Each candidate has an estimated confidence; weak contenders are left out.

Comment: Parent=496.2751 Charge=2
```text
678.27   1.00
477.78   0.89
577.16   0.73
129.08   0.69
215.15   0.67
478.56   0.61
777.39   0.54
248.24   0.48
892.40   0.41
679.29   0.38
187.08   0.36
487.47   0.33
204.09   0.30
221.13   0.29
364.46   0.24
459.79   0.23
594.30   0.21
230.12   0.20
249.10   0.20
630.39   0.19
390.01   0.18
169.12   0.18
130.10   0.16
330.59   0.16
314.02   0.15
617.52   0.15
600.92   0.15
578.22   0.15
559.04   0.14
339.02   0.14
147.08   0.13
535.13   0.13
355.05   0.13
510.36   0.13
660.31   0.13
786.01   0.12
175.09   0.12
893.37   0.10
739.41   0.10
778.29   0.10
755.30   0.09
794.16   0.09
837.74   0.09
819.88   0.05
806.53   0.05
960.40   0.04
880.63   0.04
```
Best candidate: VDVTGTSKGK
Confidence: 99%
Theoretical neutral mass: 990.5346 Da
Explained intensity: 51%
Precursor neutral mass: 990.536 Da
Peak labels: 147.08 -> y1; 204.09 -> y2; 577.16 -> y6; 678.27 -> y7; 777.39 -> y8; 892.40 -> y9; 215.15 -> b2; 314.02 -> b3; 129.08 -> y1-H2O; 187.08 -> a2; 660.31 -> b7 or y7-H2O; 487.47 -> precursor-H2O(2+); 578.22 -> y6+i; 679.29 -> y7+i; 778.29 -> y8+i; 893.37 -> y9+i

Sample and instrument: Enzyme: trypsin. Instrument: Orbitrap Fusion, HCD. MS2 resolution: low (0.5 m/z tolerance).